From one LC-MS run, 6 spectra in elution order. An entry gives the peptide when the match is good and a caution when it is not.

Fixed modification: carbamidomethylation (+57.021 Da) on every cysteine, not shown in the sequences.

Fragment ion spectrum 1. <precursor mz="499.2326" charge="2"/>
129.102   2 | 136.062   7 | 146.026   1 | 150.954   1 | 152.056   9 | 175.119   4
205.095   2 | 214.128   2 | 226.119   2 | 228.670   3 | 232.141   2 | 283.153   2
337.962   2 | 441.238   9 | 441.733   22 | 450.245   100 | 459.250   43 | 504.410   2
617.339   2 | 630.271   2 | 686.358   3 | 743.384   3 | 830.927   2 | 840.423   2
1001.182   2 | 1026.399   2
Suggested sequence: not identified

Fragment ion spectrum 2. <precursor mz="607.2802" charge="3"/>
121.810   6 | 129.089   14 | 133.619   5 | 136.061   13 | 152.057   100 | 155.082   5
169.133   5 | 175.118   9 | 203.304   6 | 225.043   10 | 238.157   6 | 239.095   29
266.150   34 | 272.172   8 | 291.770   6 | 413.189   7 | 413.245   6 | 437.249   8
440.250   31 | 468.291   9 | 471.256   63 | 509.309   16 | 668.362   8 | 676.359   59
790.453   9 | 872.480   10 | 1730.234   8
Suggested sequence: no confident match

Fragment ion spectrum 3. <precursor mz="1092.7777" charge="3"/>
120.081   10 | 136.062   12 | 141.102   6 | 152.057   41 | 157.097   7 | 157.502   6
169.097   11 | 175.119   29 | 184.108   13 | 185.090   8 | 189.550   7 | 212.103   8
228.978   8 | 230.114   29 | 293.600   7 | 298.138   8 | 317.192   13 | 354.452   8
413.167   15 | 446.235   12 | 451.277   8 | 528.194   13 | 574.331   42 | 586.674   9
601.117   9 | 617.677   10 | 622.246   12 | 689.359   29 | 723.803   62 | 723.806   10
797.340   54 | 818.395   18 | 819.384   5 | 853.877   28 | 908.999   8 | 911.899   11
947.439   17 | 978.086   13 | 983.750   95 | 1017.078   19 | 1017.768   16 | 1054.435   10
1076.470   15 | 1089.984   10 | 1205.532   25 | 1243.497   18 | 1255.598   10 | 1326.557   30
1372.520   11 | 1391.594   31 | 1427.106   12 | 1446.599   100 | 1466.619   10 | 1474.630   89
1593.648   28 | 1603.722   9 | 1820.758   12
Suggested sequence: no peptide assigned

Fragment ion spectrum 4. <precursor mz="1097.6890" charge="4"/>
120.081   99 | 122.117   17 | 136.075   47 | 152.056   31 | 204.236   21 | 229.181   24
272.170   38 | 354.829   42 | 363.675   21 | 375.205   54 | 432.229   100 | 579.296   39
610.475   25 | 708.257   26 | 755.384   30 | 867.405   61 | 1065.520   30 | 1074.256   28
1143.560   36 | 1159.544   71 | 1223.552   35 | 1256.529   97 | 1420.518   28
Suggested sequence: unknown

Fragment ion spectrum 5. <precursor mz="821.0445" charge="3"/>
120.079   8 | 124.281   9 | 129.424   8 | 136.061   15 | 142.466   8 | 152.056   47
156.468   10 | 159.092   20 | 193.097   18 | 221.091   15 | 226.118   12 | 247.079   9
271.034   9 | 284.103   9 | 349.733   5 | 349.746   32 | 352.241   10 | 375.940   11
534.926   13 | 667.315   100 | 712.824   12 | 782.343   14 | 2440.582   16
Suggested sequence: GYIWNYGAIPQTWEDPGHNDK
Confidence in the match: tentative
Annotated peaks:
- y6, 667.315
- y7 +D, 782.343
- b2 +GY, 221.091
- a2, 193.097
- PQ internal, 226.118
- immonium W, 159.092

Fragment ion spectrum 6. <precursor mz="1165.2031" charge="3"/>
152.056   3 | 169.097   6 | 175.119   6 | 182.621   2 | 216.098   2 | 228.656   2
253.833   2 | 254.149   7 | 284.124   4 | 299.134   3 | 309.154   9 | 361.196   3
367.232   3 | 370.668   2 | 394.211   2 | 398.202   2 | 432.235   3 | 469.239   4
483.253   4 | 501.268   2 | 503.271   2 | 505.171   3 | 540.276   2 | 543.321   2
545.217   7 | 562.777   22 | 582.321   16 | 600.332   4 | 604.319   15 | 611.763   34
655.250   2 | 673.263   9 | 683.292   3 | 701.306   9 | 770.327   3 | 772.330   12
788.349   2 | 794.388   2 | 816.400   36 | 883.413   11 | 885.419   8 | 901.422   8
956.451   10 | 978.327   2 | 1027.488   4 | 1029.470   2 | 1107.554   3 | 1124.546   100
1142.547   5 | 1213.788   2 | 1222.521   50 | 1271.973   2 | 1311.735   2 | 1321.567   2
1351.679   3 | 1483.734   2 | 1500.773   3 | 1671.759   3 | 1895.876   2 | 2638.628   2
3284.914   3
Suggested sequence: none found

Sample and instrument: This one is from Homo sapiens. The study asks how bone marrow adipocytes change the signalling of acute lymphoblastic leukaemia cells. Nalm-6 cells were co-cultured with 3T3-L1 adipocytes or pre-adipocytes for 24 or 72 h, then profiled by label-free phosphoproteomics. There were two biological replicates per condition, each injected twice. Sample details: strain: Nalm-6; material: leukaemia cells isolated from co-culture; health: acute lymphoblastic leukaemia; medium: RPMI 1640 with 10% FBS; extract: phosphopeptides (TiO2 enrichment). Peptides were generated by digestion with trypsin. Instrument used: Q Exactive.